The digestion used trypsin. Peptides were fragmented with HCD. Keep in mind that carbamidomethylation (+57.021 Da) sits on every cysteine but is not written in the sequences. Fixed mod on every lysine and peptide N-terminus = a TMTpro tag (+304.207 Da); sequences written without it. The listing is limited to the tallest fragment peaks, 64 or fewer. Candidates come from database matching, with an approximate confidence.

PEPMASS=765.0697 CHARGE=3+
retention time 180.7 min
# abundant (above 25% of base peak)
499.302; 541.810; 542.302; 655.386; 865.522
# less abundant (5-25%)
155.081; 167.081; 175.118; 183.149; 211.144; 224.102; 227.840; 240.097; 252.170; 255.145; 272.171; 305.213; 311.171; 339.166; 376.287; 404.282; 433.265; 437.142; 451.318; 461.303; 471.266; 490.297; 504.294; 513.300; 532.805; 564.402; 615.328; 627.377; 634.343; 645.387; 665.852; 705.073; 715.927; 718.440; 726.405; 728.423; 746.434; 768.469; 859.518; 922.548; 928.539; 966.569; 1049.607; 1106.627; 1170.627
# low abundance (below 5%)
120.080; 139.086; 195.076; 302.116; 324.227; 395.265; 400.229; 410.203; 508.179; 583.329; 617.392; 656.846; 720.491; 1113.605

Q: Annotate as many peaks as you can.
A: y1 = 175.118, y2 = 272.171, y3 = 400.229, y4 = 471.266, y5 = 542.302, y6 = 655.386, y7 = 768.469, y8 = 865.522, y8 2+ = 433.265, y9 = 966.569, y10 = 1113.605, y11 = 1170.627, y12 2+ = 634.343, b1 = 404.282, b2 = 461.303, b4 = 645.387, b5 = 746.434, b6 = 859.518, y2-NH3 = 255.145, y10-CH4SO = 1049.607, y11-CH4SO = 1106.627, b4-H2O = 627.377, b5-H2O = 728.423, b7-H3PO4 = 928.539, a1 = 376.287, a4 = 617.392, a5 = 718.440, GP internal = 155.081, PL-CO internal = 183.149, PL internal = 211.144, PGM[Oxidation] internal = 302.116, PLL internal = 324.227, PLLA internal = 395.265, whole tag = 305.213

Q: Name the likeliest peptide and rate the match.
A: VGPSTLS[Phospho]PGM[Oxidation]TPLLAAQPR, very strong, 99%

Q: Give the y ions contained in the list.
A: y1, y2, y3, y4, y5, y6, y7, y8, y9, y10, y11 and y12.

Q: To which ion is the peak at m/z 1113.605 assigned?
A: That peak, m/z 1113.605, is y10: the last 10 residues (MTPLLAAQPR), charge 1+.

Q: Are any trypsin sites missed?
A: Zero missed sites.